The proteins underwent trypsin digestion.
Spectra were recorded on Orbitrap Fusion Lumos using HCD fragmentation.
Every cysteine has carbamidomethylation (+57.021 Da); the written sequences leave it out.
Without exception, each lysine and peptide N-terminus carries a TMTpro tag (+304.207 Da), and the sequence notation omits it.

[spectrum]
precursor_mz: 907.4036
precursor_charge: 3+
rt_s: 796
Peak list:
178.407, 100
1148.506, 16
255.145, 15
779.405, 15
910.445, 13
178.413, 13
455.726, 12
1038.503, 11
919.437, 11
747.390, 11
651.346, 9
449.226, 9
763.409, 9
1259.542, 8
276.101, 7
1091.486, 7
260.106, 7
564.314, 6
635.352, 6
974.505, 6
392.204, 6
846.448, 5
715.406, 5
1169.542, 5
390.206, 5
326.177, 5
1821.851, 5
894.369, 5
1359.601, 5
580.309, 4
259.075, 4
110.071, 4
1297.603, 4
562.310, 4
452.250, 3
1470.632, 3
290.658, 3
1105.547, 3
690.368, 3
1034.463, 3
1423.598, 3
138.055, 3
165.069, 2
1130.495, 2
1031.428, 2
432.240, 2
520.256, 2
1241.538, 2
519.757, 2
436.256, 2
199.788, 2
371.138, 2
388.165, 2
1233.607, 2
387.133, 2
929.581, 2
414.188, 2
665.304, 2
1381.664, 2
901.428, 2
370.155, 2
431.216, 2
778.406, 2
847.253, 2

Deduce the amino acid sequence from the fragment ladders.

Precursor m/z = 907.4036, charge = 3+, neutral mass = 2719.189 Da.

y series, read from the C-terminus, starting from water plus a proton (19.018):
y2 255.145: +236.127 = a gap that could be H + V
y3 392.204: +137.059 = H
y4 449.226: +57.022 = G
y5 562.310: +113.084 = L/I
y ion 690.368: +128.058 = a gap that could be Q, or A + G
y ion 747.390: +57.022 = G
y ion 919.437: +172.047 = a gap that could be D + G
y ion 1034.463: +115.026 = D
y ion 1091.486: +57.023 = G
y ion 1148.506: +57.020 = G
y ion 1423.598: +275.092 = a gap that could be M(+15.99) + Q
What remains between the final y ion and the whole peptide (MH+)? 1296.60 = a gap of unknown composition

For the b series, read from the N-terminus and start from a proton (1.007):
b1 452.250: +451.243 = M(+15.99) with the terminal +304.21
b2 580.309: +128.059 = Q
b3 651.346: +71.037 = A
b4 779.405: +128.059 = Q
b5 910.445: +131.040 = M
b6 1038.503: +128.058 = Q
b7 1169.542: +131.039 = M
b8 1297.603: +128.061 = Q

These singly charged ions give only part of the sequence: M(+15.99)QAQMQMQ(275.092 Da)GGD(172.047 Da)G(128.058 Da)LGH(236.127 Da). I and L are not distinguished.

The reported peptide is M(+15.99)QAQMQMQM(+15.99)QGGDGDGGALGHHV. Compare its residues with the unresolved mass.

M(+15.99)Q accounts for the 275.092 gap (calc. 275.094).
GD accounts for the 172.047 gap (calc. 172.048).
GA accounts for the 128.058 gap (calc. 128.059).
HV accounts for the 236.127 gap (calc. 236.127).
Peptide mass: 2719.190 Da (calculated).

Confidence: secure, 98%
Fragment ions: y13 (1148.51), y2 (255.15), b4 (779.41), b5 (910.45), b6 (1038.50), y10 (919.44), y8 (747.39), b3 (651.35), y4 (449.23), y14-NH3 (1259.54), y12 (1091.49), b6-CH4SO (974.51), y3 (392.20), b5-CH4SO (846.45), b4-CH4SO (715.41), b7 (1169.54), y15-CH4SO (1359.60), b2 (580.31), imm(H) (110.07), b8 (1297.60), y5 (562.31), b1 (452.25), b7-CH4SO (1105.55), y7 (690.37), y11 (1034.46), y15 (1423.60), y13-H2O (1130.50), internal QMQ (388.17), b8-CH4SO (1233.61), y10-H2O (901.43), y4-H2O (431.22)